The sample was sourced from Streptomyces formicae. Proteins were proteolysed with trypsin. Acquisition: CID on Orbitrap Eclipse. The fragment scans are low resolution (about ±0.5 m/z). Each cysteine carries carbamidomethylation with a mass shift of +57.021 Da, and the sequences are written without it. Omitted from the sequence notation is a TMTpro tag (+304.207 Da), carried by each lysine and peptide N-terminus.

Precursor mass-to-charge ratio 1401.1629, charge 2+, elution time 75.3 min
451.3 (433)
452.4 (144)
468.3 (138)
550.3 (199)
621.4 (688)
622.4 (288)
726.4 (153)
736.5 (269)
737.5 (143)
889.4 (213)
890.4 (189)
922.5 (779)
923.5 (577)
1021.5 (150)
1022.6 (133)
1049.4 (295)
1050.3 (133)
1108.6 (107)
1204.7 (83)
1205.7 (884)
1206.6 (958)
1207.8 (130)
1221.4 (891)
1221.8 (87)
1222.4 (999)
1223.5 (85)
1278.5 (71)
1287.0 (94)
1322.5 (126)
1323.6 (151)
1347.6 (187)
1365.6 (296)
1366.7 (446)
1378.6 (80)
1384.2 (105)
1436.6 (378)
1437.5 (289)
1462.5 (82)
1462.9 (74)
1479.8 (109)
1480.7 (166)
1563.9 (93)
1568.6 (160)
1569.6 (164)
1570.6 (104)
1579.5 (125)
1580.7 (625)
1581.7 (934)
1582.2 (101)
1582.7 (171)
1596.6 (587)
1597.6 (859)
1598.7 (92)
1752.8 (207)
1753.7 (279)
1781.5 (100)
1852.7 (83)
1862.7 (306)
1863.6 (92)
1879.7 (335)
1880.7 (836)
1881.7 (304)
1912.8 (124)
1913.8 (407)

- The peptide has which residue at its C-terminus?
  The residue is lysine (K).

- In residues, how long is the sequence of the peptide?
  19 residues.

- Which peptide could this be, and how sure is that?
  YGSNYCGDTNCPSVWDAVK - 0.99

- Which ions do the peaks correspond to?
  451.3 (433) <y1>
452.4 (144) <y1 M+1>
468.3 (138) <b1>
550.3 (199) <y2>
621.4 (688) <y3>
622.4 (288) <y3 M+1>
726.4 (153) <b4>
736.5 (269) <y4>
737.5 (143) <y4 M+1>
889.4 (213) <b5>
890.4 (189) <?>
922.5 (779) <y5>
923.5 (577) <y5 M+1>
1021.5 (150) <y6>
1022.6 (133) <?>
1049.4 (295) <b6>
1050.3 (133) <b6 M+1>
1108.6 (107) <y7>
1204.7 (83) <?>
1205.7 (884) <y8>
1206.6 (958) <?>
1207.8 (130) <?>
1221.4 (891) <b8>
1221.8 (87) <?>
1222.4 (999) <?>
1223.5 (85) <?>
1278.5 (71) <?>
1287.0 (94) <?>
1322.5 (126) <b9>
1323.6 (151) <?>
1347.6 (187) <y9-H2O>
1365.6 (296) <y9>
1366.7 (446) <?>
1378.6 (80) <?>
1384.2 (105) <?>
1436.6 (378) <b10>
1437.5 (289) <b10 M+1>
1462.5 (82) <?>
1462.9 (74) <y10-NH3>
1479.8 (109) <y10>
1480.7 (166) <?>
1563.9 (93) <?>
1568.6 (160) <a11>
1569.6 (164) <?>
1570.6 (104) <?>
1579.5 (125) <b11-NH3>
1580.7 (625) <y11>
1581.7 (934) <?>
1582.2 (101) <?>
1582.7 (171) <?>
1596.6 (587) <b11>
1597.6 (859) <?>
1598.7 (92) <?>
1752.8 (207) <y13>
1753.7 (279) <y13 M+1>
1781.5 (100) <?>
1852.7 (83) <?>
1862.7 (306) <?>
1863.6 (92) <?>
1879.7 (335) <b14>
1880.7 (836) <?>
1881.7 (304) <?>
1912.8 (124) <y14>
1913.8 (407) <?>